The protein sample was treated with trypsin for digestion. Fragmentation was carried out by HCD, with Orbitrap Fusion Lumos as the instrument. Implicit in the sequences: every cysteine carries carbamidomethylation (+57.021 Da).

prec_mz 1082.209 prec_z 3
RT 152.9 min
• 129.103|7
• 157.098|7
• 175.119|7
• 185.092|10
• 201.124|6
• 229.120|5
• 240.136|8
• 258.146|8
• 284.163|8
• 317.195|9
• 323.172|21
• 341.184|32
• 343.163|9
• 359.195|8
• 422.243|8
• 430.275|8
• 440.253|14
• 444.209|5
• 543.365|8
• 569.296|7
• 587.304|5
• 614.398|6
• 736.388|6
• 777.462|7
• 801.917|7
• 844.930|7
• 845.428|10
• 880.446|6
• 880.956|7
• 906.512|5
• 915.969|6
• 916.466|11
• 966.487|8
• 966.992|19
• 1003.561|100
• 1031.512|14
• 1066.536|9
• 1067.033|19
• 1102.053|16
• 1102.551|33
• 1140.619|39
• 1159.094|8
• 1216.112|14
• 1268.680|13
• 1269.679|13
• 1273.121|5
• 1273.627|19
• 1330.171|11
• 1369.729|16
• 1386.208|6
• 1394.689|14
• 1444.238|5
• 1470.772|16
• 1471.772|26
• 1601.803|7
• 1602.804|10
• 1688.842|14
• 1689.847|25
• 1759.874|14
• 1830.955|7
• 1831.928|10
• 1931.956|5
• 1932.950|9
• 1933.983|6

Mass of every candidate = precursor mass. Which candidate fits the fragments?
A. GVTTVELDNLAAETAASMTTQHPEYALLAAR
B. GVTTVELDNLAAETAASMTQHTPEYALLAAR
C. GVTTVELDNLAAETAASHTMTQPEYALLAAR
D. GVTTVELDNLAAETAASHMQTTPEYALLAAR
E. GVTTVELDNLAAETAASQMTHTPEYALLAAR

Choice A, GVTTVELDNLAAETAASMTTQHPEYALLAAR. Tally of matched b and y ions: 27 for A, 25 for B, 23 for C, 23 for D and 23 for E.

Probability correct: 99%
Ion assignments:
  175.119 y1 +R
  317.195 y3 +AA
  430.275 y4 +L
  543.365 y5 +L
  614.398 y6 +A
  777.462 y7 +Y
  906.512 y8 +E
  1003.561 y9 +P
  1140.619 y10 +H
  1268.680 y11 +Q
  1369.729 y12 +T
  1470.772 y13 +T
  1601.803 y14 +M
  1688.842 y15 +S
  844.930 y15^2
  1759.874 y16 +A
  880.446 y16^2
  915.969 y17^2 +A
  1931.956 y18 +T
  966.487 y18^2
  1066.536 y20^2 +AE
  1102.053 y21^2 +A
  1273.121 y24^2 +DNL
  157.098 b2 +GV
  258.146 b3 +T
  359.195 b4 +T
  587.304 b6 +VE
  240.136 b3-H2O
  341.184 b4-H2O
  440.253 b5-H2O
  569.296 b6-H2O
  129.103 a2
  201.124 int VT
  229.120 int VE
  343.163 int LDN
  845.428 y15^2 isotope
  916.466 y17^2 isotope
  966.992 y18^2 isotope
  1067.033 y20^2 isotope
  1102.551 y21^2 isotope
  1269.679 y11 isotope
  1471.772 y13 isotope
  1602.804 y14 isotope
  1689.847 y15 isotope
  1932.950 y18 isotope